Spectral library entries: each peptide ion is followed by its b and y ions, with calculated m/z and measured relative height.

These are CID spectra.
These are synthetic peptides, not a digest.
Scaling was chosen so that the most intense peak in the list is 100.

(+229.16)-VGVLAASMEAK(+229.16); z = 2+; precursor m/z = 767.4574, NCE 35
(329.239, 37) (b1)
(376.276, 42) (y1)
(386.260, 48) (b2)
(397.718, 4) (y5^2+)
(447.313, 71) (y2)
(485.328, 100) (b3)
(576.355, 37) (y3)
(598.413, 95) (b4)
(669.450, 100) (b5)
(707.396, 36) (y4)
(740.487, 72) (b6)
(794.428, 79) (y5)
(827.519, 32) (b7)
(865.465, 88) (y6)
(936.502, 96) (y7)
(958.559, 9) (b8)
(1049.586, 89) (y8)
(1087.602, 56) (b9)
(1148.655, 12) (y9)
(1158.639, 31) (b10)
(1205.676, 76) (y10)

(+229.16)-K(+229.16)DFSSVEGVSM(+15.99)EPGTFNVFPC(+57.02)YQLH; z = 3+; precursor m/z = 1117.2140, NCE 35
(351.731, 12) (b2^2+)
(397.219, 4) (y3)
(425.265, 1) (b3^2+)
(512.297, 2) (b5^2+)
(560.283, 4) (y4)
(561.832, 8) (b6^2+)
(587.428, 9) (b1)
(589.277, 1) (y9^2+)
(626.353, 21) (b7^2+)
(654.864, 21) (b8^2+)
(662.811, 17) (y10^2+)
(702.455, 16) (b2)
(704.398, 25) (b9^2+)
(713.335, 2) (y11^2+)
(720.313, 11) (y5)
(741.845, 2) (y12^2+)
(747.914, 10) (b10^2+)
(790.372, 21) (y13^2+)
(817.366, 90) (y6)
(821.432, 21) (b11^2+)
(849.523, 10) (b3)
(854.893, 23) (y14^2+)
(885.953, 100) (b12^2+)
(928.411, 3) (y15^2+)
(934.479, 4) (b13^2+)
(936.555, 8) (b4)
(962.990, 15) (b14^2+)
(964.435, 59) (y7)
(971.927, 13) (y16^2+)
(1013.514, 22) (b15^2+)
(1021.461, 9) (y17^2+)
(1023.588, 10) (b5)
(1049.972, 11) (y18^2+)
(1063.503, 37) (y8)
(1087.048, 37) (b16^2+)
(1122.656, 7) (b6)
(1144.069, 20) (b17^2+)
(1177.546, 20) (y9)
(1193.604, 99) (b18^2+)
(1251.698, 30) (b7)
(1267.138, 70) (b19^2+)
(1308.720, 12) (b8)
(1315.664, 1) (b20^2+)
(1324.614, 14) (y10)
(1382.107, 7) (y24^2+)
(1395.680, 5) (b21^2+)
(1407.788, 49) (b9)
(1425.662, 9) (y11)
(1477.211, 8) (b22^2+)
(1482.683, 4) (y12)
(1494.820, 7) (b10)
(1541.241, 11) (b23^2+)
(1579.736, 43) (y13)
(1597.783, 10) (b24^2+)
(1641.856, 5) (b11)
(1708.779, 3) (y14)
(1770.898, 22) (b12)
(1924.973, 2) (b14)
(1942.846, 4) (y16)

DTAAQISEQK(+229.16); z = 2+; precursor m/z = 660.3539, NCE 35
(288.119, 5) (b3)
(359.156, 12) (b4)
(376.276, 42) (y1)
(417.250, 1) (y5^2+)
(481.279, 10) (y6^2+)
(487.215, 18) (b5)
(504.334, 39) (y2)
(516.798, 15) (y7^2+)
(552.317, 15) (y8^2+)
(600.299, 61) (b6)
(602.840, 5) (y9^2+)
(633.377, 35) (y3)
(687.331, 13) (b7)
(720.409, 100) (y4)
(816.373, 19) (b8)
(833.493, 42) (y5)
(944.432, 23) (b9)
(961.552, 18) (y6)
(1032.589, 4) (y7)